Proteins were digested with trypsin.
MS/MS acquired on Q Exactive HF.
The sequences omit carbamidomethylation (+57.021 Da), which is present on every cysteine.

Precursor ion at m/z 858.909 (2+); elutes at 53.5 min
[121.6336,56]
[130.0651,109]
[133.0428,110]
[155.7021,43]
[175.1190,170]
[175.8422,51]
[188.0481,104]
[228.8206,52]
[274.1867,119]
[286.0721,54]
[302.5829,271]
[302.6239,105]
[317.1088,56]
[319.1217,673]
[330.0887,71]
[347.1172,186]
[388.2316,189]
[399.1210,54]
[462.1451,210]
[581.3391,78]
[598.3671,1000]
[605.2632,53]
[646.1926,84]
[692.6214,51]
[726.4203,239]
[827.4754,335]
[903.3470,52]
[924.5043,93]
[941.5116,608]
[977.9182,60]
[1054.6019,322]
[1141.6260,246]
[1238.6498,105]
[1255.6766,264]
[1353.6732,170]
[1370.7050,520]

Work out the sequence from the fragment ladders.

Given a precursor m/z of 858.909 and a charge of 2+, the neutral mass equals 1715.803 Da.

y ions: C-terminus first, starting mass water plus a proton (19.018):
y1 175.1190: +156.1012 = R
y2 274.1867: +99.0677 = V
y3 388.2316: +114.0449 = N
y5 598.3671: +210.1355 = a gap, perhaps L/I + P
y6 726.4203: +128.0532 = Q
y7 827.4754: +101.0551 = T
y8 941.5116: +114.0362 = N
y9 1054.6019: +113.0903 = L/I
y10 1141.6260: +87.0241 = S
y11 1255.6766: +114.0506 = N
y12 1370.7050: +115.0284 = D
Whole peptide (MH+) minus the last y ion: 346.11 = a gap, perhaps C(+57.02) + W

In the b series, reading runs from the N-terminus and begins at a proton (1.007):
b2 347.1172: +346.1099 = a gap, perhaps C(+57.02) + W
b3 462.1451: +115.0279 = D

What the steps support is (346.1099 Da)DNSLNTQ(210.1355 Da)NVR; they leave the rest open. Mass does not tell L from I, so L stands for either.

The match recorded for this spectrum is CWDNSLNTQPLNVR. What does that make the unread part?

- C[Carbamidomethyl]W: calculated 346.110, observed 346.1099
- PL: calculated 210.137, observed 210.1355
The peptide's calculated mass is 1715.805 Da.

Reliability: high
Peak identities:
mz,ion
175.1190,y1+
274.1867,y2+
388.2316,y3+
598.3671,y5+
726.4203,y6+
827.4754,y7+
941.5116,y8+
1054.6019,y9+
1141.6260,y10+
1255.6766,y11+
1370.7050,y12+
347.1172,b2+
462.1451,b3+
581.3391,y5-NH3+
1238.6498,y11-NH3+
1353.6732,y12-NH3+
646.1926,b5-NH3+
133.0428,a1+
319.1217,a2+
317.1088,internal DNS